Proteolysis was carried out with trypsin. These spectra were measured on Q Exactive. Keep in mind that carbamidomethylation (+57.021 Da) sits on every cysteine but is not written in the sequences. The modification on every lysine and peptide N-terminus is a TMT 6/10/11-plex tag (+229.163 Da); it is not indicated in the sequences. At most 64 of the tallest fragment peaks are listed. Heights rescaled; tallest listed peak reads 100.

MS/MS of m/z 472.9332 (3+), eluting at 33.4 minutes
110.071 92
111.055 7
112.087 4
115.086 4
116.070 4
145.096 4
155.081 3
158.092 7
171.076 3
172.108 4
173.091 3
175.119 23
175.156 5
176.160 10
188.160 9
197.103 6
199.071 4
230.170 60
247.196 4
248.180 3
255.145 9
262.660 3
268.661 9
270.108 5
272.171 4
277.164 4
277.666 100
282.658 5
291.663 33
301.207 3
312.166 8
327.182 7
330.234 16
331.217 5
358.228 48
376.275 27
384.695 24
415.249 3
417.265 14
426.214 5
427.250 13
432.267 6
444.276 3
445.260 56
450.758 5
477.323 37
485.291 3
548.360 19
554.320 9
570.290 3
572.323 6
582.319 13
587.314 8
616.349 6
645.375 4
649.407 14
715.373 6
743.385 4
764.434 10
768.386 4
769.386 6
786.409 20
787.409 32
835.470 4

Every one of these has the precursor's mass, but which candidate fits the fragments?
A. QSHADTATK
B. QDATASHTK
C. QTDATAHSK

A; QSHADTATK. Match counts for b and y ions: 13 for A, 3 for B and 2 for C.

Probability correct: 99%
Peaks accounted for:
376.28	y1
477.32	y2
548.36	y3
649.41	y4
764.43	y5
835.47	y6
358.23	b1
445.26	b2
582.32	b3
291.66	b3++
327.18	b4++
768.39	b5
384.70	b5++
427.25	b2-H2O
282.66	b3-H2O++
426.21	b6-H2O++
330.23	a1
417.27	a2
554.32	a3
145.10	TA-CO internal
155.08	TA-H2O internal
173.09	TA internal
110.07	imm(H)
230.17	intact tag